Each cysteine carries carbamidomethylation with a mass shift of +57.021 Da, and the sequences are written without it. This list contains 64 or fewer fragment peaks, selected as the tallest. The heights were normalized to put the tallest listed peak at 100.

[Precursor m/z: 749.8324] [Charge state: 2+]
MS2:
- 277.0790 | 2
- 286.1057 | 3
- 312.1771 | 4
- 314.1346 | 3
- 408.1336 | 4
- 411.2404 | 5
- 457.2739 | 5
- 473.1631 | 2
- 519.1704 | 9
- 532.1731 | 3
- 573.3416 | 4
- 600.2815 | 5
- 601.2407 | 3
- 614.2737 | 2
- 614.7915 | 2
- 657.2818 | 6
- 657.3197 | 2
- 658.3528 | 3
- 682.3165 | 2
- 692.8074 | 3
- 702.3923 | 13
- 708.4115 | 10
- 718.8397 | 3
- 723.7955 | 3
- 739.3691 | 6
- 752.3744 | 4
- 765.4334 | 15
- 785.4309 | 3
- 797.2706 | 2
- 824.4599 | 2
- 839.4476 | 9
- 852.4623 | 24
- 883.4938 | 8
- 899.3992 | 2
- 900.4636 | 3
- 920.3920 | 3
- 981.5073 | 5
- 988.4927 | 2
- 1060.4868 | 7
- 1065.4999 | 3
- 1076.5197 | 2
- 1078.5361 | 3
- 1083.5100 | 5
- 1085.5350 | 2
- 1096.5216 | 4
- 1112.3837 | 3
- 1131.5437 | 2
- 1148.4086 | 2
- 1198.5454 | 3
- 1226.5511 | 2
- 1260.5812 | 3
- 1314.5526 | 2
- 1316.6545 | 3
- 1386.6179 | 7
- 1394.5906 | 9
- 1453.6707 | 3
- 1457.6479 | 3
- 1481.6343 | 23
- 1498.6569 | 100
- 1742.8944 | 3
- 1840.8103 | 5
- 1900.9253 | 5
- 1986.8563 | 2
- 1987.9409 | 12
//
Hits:
#1 NADDDEHEWIVR 90%
Mods: none
Chemical formula: C63H91N19O24
Monoisotopic mass: 1497.6484 Da
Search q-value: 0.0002
Protein match: MORN repeat-containing protein 5 (Morn5, Q9DAI9)
Location: 145-156
Organism: Mus musculus
Measured neutral mass: 1497.650 Da
Order not fixed by the main ion series: D5-E6, I10-R12
What each peak is: 1498.66 = parent, 702.39 = y5, 839.45 = y6, 657.28 = y10++, 1083.51 = y8, 573.34 = y4, 1112.38 = b9, 1065.50 = y8-H2O, 1198.55 = y9, 692.81 = y11++, 797.27 = b7

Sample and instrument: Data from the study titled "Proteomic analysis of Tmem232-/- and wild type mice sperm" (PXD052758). Taxonomy: Mus musculus. Experimental condition: material: sperm from caudal epididymis; time: 8 weeks old; multiplexed genotypes: Tmem232 knockout and wild type. Digestion: trypsin. Measured on timsTOF Pro. Fragment m/z values are singly charged equivalents where a charge could be assigned, and as recorded otherwise.